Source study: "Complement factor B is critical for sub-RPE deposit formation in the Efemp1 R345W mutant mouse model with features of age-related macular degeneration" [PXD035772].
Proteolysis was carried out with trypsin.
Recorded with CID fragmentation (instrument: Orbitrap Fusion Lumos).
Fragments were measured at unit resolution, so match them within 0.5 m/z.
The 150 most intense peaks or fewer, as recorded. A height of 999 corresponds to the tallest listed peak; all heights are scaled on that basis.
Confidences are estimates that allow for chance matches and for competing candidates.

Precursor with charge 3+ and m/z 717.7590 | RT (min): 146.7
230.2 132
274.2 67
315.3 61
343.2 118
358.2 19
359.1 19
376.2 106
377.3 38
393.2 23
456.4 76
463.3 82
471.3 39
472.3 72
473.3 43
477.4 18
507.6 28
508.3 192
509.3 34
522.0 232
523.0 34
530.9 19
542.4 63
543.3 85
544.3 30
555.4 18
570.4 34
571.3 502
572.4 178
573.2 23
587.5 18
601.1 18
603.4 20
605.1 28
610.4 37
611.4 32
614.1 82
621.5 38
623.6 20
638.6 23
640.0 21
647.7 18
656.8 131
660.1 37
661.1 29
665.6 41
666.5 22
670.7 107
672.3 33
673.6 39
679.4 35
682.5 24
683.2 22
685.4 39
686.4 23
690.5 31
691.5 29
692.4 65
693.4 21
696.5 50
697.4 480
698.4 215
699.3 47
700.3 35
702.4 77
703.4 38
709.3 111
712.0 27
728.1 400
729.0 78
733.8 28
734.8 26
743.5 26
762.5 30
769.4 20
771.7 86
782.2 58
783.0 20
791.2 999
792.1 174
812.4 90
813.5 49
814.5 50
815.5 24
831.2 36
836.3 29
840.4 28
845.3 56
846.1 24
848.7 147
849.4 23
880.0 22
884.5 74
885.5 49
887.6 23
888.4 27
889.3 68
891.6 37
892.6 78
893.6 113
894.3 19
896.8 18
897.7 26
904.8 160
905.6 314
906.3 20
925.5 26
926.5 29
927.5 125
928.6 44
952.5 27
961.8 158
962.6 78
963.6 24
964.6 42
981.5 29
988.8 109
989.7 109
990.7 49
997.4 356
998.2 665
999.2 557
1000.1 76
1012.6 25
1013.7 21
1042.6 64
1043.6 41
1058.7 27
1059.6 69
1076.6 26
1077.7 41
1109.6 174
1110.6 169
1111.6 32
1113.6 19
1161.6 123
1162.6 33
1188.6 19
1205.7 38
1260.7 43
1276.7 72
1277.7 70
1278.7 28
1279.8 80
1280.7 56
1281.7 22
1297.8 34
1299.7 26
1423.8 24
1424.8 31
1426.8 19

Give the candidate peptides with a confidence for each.
* [TMT6plex]-IIDNK[TMT6plex]PSIDSFSK[TMT6plex] - almost certain

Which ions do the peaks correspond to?
y1 at 376.2; y2 at 463.3; y3 at 610.4; y4 at 697.4; y5 at 812.4; y6 at 925.5; y7 at 1012.6; y8 at 1109.6; y10 2+ at 791.2; y11 2+ at 848.7; y12 2+ at 904.8; b1 at 343.2; b2 at 456.4; b3 at 571.3; b4 at 685.4; b5 at 1042.6; b5 2+ at 522.0; b7 2+ at 614.1; b8 2+ at 670.7; b9 2+ at 728.1; b10 2+ at 771.7; a1 at 315.3; a3 at 543.3; y1 M+1 at 377.3; b3 M+1 at 572.4; b4 M+1 at 686.4; y4 M+1 at 698.4; y5 M+1 at 813.5; b5 M+1 at 1043.6

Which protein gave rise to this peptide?
ATP-dependent translocase ABCB1 (Abcb1a, P21447), residues 364 to 376.

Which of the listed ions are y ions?
y1, y2, y3, y4, y5, y6, y7, y8, y10, y11 and y12.

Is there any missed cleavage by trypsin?
None present.

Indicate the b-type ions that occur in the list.
b1, b2, b3, b4, b5, b7, b8, b9 and b10.